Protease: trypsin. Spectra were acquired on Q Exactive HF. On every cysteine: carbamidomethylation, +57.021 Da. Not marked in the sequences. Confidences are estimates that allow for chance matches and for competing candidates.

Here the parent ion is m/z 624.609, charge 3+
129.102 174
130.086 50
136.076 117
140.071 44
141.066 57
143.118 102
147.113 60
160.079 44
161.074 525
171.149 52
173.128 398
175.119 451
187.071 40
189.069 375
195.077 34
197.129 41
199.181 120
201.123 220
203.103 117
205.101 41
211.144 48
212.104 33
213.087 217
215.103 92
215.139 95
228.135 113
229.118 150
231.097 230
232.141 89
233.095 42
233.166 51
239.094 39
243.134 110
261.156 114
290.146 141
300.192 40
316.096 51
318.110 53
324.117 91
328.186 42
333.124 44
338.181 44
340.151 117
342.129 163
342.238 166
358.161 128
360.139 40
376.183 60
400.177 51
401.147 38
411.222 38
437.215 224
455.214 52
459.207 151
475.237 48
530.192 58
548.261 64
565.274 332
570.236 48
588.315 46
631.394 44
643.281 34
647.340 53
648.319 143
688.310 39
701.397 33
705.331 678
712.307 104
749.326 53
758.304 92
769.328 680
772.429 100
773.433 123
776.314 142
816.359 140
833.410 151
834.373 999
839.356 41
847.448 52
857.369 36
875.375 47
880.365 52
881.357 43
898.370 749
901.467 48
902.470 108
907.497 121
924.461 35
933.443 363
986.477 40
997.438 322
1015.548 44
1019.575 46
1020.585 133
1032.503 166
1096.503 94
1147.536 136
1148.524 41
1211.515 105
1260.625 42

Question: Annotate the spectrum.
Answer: a2 161.074, y1 175.119, b2 189.069, y2 290.146, b3 318.110, LDV internal 328.186, GM[Oxidation]Q internal 333.124, ELD-H2O internal 340.151, ETE-H2O internal 342.129, ELD internal 358.161, ETE internal 360.139, b4-H2O 401.147, y3 437.215, TELD internal 459.207, b5-H2O 530.192, y4 565.274, b6-H2O 643.281, y6-CH4SO 705.331, y5 712.307, b7-H2O 758.304, y6 769.328, b7 776.314, y7-CH4SO 834.373, b8-H2O 857.369, b8 875.375, y7-H2O 880.365, y7-NH3 881.357, y7 898.370, y8-CH4SO 933.443, y8 997.438, y9-CH4SO 1032.503, y9 1096.503, y10-CH4SO 1147.536, y10 1211.515, y11-CH4SO 1260.625

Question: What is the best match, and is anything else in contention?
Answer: GMETELDVVEGM[Oxidation]QFDR [99%]

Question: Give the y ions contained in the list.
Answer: y1, y2, y3, y4, y5, y6, y7, y8, y9 and y10.

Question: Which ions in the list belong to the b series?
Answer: b2, b3, b7 and b8.

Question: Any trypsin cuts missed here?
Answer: No.

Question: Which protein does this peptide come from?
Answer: Chaperonin GroEL (groEL, Q8CWW6), residues 180 to 195.